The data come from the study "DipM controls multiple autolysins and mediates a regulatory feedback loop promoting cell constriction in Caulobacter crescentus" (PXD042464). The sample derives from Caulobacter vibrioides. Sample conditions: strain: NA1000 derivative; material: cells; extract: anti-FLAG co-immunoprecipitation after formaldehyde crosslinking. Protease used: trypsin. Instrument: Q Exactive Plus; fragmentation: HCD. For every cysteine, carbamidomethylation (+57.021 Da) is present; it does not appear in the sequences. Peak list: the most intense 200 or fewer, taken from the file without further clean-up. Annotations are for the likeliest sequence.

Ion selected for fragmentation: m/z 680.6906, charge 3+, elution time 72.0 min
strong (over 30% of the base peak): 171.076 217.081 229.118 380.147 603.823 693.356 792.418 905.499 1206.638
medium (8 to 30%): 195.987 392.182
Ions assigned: 217.081 is b2, 1206.638 is y11, 792.418 is y7, 229.118 is internal-LD, 380.147 is b3, 693.356 is y6, 603.823 is y11(2+), 392.182 is internal-DYL
Peptide: TDYLDLLSDVLVSDKTSR (probable)
Modifications: none | Theoretical neutral mass: 2039.0423 Da | Share of listed intensity explained: 83% | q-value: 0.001 | Organism: Caulobacter vibrioides | Termini: one end was not made by the enzyme | Residues the ladder does not order: T1-D2, L4-L7, S8-L11, S13-R18